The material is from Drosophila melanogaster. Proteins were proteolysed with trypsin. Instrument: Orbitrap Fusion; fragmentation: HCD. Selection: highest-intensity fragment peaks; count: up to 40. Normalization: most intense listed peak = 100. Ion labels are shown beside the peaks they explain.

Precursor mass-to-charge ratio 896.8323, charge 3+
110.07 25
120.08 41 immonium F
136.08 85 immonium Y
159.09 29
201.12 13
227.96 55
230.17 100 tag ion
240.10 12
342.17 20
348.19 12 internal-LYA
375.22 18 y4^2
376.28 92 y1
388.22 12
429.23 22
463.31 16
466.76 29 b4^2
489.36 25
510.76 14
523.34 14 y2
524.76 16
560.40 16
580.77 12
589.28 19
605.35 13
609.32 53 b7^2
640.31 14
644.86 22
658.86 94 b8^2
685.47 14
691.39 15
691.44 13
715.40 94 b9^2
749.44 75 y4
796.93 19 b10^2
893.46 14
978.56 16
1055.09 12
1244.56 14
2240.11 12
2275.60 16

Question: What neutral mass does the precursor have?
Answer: 2687.475 Da. Working: subtract the proton mass 1.00728 from the m/z, then multiply by 3.

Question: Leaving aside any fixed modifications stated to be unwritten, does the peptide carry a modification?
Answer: Affirmative: a TMT 6/10/11-plex tag on the N-terminus, a TMT 6/10/11-plex tag on K2 and a TMT 6/10/11-plex tag on K17.

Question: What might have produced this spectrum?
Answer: [+229.1629]-DK[+229.1629]DDVEGVLYALYPEFK[+229.1629] 99%